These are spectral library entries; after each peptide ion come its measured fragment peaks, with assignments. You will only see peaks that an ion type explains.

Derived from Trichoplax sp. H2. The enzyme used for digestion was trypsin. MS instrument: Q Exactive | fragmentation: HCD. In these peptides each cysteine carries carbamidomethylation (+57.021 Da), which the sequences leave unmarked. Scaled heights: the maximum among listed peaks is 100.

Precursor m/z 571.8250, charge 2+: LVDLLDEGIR
{86.097, 100.0} "Imm-L/I",
{185.164, 23.2} "a2",
{175.118, 13.6} "y1",
{474.263, 8.9} "y4",
{930.479, 8.6} "y8",
{213.160, 7.2} "b2",
{328.186, 3.7} "b3",
{84.045, 3.3} "Imm-E-H2O",
{589.288, 3.0} "y5",
{702.377, 2.9} "y6",
{158.092, 2.7} "y1-NH3",
{102.055, 2.7} "Imm-E"
Match probability: 99%

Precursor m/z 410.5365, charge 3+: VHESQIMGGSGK
{86.097, 100.0} "Imm-L/I",
{129.102, 37.6} "y1-H2O",
{84.081, 32.0} "Imm-K-NH3",
{147.113, 18.5} "y1",
{338.182, 13.2} "a3",
{104.053, 12.2} "Imm-M",
{130.086, 11.5} "y1-NH3",
{110.071, 10.4} "Imm-H",
{405.208, 9.3} "y5",
{84.045, 7.8} "Imm-E-H2O",
{237.135, 5.2} "b2",
{72.081, 4.6} "Imm-V",
{74.061, 2.1} "y1++",
{204.134, 1.9} "y2",
{536.251, 1.9} "y6",
{102.055, 1.6} "Imm-E",
{217.081, 1.5} "int(ES)",
{581.266, 1.4} "b5",
{268.629, 1.4} "y6++",
{291.166, 1.3} "y3",
{366.177, 1.2} "b3"
Match probability: 99%

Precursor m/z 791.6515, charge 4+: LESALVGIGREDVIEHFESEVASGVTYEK
{243.133, 100.0} "b2",
{974.491, 70.4} "y27+++",
{783.383, 48.5} "y7",
{854.420, 47.1} "y8",
{540.264, 36.5} "y4",
{1298.610, 27.8} "y12",
{696.352, 27.6} "y6",
{884.100, 25.7} "y24+++",
{1169.559, 24.5} "y11",
{1445.670, 24.4} "y13",
{1339.712, 22.6} "b13",
{851.078, 22.3} "y23+++",
{439.217, 21.7} "y3",
{1017.502, 18.2} "y28+++",
{953.487, 17.8} "y9",
{383.190, 17.6} "b4-H2O",
{921.796, 16.8} "y25+++",
{258.143, 16.5} "y2-H2O",
{330.164, 15.3} "b3",
{1106.042, 15.2} "b20++",
{272.158, 14.8} "int(SAL)",
{401.200, 13.1} "b4",
{312.154, 12.6} "b3-H2O",
{945.479, 12.5} "y26+++",
{276.154, 12.2} "y2",
{1097.044, 11.2} "b20-H2O++",
{1082.527, 9.7} "y10",
{639.331, 7.2} "y5",
{486.291, 7.1} "a5",
{1276.110, 7.1} "y23++",
{962.468, 6.9} "y17++",
{1155.565, 6.6} "b21++",
{371.227, 5.6} "int(SALV)",
{267.107, 5.6} "int(EH)",
{514.281, 5.6} "b5",
{265.116, 5.6} "int(TY)",
{373.205, 5.2} "a4",
{1191.093, 4.9} "b22++",
{237.122, 3.2} "int(TY-CO)",
{794.385, 3.0} "y21+++",
{254.148, 2.8} "int(SAL-H2O)",
{933.475, 2.8} "b17++",
{217.081, 2.8} "int(ES)"
Match probability: 99%

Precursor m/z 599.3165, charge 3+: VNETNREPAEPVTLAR
{656.409, 100.0} "y6",
{460.285, 52.7} "y4",
{791.915, 36.0} "y14++",
{848.932, 32.2} "y15++",
{727.393, 32.0} "y13++",
{328.707, 31.3} "y6++",
{214.118, 26.2} "b2",
{175.119, 23.8} "y1",
{169.097, 22.8} "int(PA)",
{559.354, 17.2} "y5",
{169.133, 16.2} "int(PV-CO)",
{676.868, 14.4} "y12++",
{197.092, 13.8} "b2-NH3",
{359.239, 13.8} "y3",
{215.139, 13.8} "int(TL)",
{785.450, 13.2} "y7",
{197.129, 12.6} "int(PV)",
{1140.523, 9.7} "b10",
{1011.473, 9.2} "b9",
{298.140, 8.3} "int(EPA)",
{141.102, 4.9} "int(PA-CO)",
{506.252, 4.8} "b9++",
{186.123, 4.6} "a2",
{226.083, 3.7} "int(NE-H2O)",
{244.093, 3.7} "int(NE)",
{246.155, 3.7} "y2",
{697.320, 3.4} "b6-NH3",
{229.129, 3.3} "y2-NH3",
{840.421, 3.2} "y15-NH3++",
{953.529, 3.2} "y9",
{343.160, 3.2} "b3",
{983.483, 3.1} "a9",
{783.403, 2.8} "y14-NH3++",
{994.465, 2.8} "b9-NH3",
{638.400, 2.7} "y6-H2O",
{157.133, 2.6} "int(LA-CO)",
{201.087, 2.6} "int(AE)",
{298.173, 2.5} "int(PVT)",
{158.092, 2.5} "y1-NH3",
{185.129, 2.5} "int(LA)",
{173.092, 2.4} "int(AE-CO)",
{443.256, 2.3} "y4-NH3"
Match probability: 99%

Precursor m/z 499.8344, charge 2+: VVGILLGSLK
{86.097, 100.0} "Imm-L/I",
{72.081, 92.3} "Imm-V",
{171.149, 73.3} "a2",
{800.522, 37.5} "y8",
{199.143, 22.7} "b2",
{129.102, 18.0} "y1-H2O",
{84.081, 15.2} "Imm-K-NH3",
{630.415, 13.4} "y6",
{147.112, 11.4} "y1",
{517.331, 9.2} "y5",
{201.123, 7.7} "int(SL)",
{260.195, 7.4} "y2",
{256.164, 7.0} "b3",
{130.086, 4.8} "y1-NH3",
{173.128, 4.4} "int(SL-CO)",
{404.250, 4.0} "y4",
{441.787, 2.4} "y9-NH3++"
Match probability: 99%